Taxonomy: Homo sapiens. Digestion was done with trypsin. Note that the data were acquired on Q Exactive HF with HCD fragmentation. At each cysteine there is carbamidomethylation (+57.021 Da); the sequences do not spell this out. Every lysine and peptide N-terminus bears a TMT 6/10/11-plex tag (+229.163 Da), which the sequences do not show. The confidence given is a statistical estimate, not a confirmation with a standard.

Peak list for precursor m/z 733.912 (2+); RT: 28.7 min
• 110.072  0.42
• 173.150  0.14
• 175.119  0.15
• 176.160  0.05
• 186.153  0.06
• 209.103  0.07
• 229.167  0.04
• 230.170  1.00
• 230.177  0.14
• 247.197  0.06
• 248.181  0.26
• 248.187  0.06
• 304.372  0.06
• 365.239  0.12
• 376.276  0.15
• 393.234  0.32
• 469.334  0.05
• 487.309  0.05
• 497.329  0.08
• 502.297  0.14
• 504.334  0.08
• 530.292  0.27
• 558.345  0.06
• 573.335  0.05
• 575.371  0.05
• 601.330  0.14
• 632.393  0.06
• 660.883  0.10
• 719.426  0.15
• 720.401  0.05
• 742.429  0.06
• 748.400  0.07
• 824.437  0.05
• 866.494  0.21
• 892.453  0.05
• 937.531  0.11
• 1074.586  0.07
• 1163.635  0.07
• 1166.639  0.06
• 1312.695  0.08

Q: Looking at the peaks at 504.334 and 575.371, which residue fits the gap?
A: The gap equals 71.037 and corresponds to alanine (A), which has a residue mass of 71.037.

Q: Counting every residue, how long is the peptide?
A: The peptide is 9 residues long.

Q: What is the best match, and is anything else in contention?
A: YHAFSGAQK
ID confidence: very strong, 99%

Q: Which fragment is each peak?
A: 110.072 (Imm-H), 209.103 (int. HA), 230.170 (cleaved tag), 365.239 (a1), 376.276 (y1), 393.234 (b1), 487.309 (y2-NH3), 502.297 (a2), 504.334 (y2), 530.292 (b2), 558.345 (y3-NH3), 573.335 (a3), 575.371 (y3), 601.330 (b3), 632.393 (y4), 719.426 (y5), 720.401 (a4), 748.400 (b4), 866.494 (y6), 892.453 (b6), 937.531 (y7), 1074.586 (y8)

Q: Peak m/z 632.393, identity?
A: That's y4 at m/z 632.393, in other words the last 4 residues (GAQK), charge 1+.

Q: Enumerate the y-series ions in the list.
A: y1, y2, y3, y4, y5, y6, y7 and y8.

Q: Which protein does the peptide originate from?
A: Alpha-actinin-1 (ACTN1, P12814), residues 246 to 254 (other genes whose proteins hold it: 1).